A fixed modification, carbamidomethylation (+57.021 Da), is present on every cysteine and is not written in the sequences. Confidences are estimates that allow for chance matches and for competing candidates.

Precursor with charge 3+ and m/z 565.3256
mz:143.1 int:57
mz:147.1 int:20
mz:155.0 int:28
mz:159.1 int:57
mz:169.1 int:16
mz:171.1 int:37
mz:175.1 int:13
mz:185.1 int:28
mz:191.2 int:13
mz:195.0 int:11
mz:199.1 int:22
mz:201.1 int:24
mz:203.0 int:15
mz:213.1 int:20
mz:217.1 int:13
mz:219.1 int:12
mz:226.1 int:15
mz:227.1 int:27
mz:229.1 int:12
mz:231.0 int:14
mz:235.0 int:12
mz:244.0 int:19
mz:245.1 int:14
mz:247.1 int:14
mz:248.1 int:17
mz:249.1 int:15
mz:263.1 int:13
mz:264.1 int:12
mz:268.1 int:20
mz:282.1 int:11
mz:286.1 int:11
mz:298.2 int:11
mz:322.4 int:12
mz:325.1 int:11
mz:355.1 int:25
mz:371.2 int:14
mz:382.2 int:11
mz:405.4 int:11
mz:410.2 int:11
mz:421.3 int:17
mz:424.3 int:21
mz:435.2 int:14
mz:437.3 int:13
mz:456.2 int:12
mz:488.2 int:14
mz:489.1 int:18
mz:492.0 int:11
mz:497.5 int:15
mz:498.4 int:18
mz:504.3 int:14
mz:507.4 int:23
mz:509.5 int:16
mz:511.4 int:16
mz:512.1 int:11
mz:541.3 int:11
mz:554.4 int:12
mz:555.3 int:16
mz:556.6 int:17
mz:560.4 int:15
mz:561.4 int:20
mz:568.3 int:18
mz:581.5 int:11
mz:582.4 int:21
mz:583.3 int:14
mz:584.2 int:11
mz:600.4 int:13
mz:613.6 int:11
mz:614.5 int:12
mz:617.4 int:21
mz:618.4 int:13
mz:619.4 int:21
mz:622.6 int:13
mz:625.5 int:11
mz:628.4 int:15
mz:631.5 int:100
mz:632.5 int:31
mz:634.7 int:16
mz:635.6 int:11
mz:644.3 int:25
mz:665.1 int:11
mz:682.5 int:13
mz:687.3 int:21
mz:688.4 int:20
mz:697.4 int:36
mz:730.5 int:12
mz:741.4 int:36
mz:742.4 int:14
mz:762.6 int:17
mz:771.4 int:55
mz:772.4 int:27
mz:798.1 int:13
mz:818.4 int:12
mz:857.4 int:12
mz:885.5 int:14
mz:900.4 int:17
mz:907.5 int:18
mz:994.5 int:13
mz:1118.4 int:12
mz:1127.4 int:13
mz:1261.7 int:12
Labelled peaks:
- 155.0: y(1) +K(+8)
- 268.1: y(2) +L
- 424.3: y(4) +GV
- 561.4: y(5) +H
- 771.4: y(7) +PL
- 907.5: y(8) +K(+8)
- 1261.7: y(11) +PEQ
- 631.5: y(11)++
- 762.6: y(13)++ +FD
- 798.1: y(14)++ +A
- 171.1: b(2) +VA
- 143.1: a(2)
- 772.4: y(7) M+1
Suggested sequence: VAFDPEQK(+8)PLHGVLK(+8)
Confidence: 99%
Lower-ranked matches: n/a
Chemical formula: C66[13C]12H124N16[15N]4O21
Calculated mass: 1692.9534 Da
Precursor mass error: +0.9 ppm
Bond coverage: 9 of 14
Protein: Ribosomal RNA processing protein 1 homolog B (RRP1B, Q14684)
Residues: 713-727
Species: Homo sapiens
Stretches of unproven order: F3-D4, P5-Q7, P9-L10, G12-V13

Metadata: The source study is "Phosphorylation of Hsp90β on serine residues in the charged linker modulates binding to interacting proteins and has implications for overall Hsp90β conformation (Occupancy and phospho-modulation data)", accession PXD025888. The sample derives from Homo sapiens. The peptides were measured on Orbitrap Fusion. MS2 resolution: low (0.5 m/z tolerance).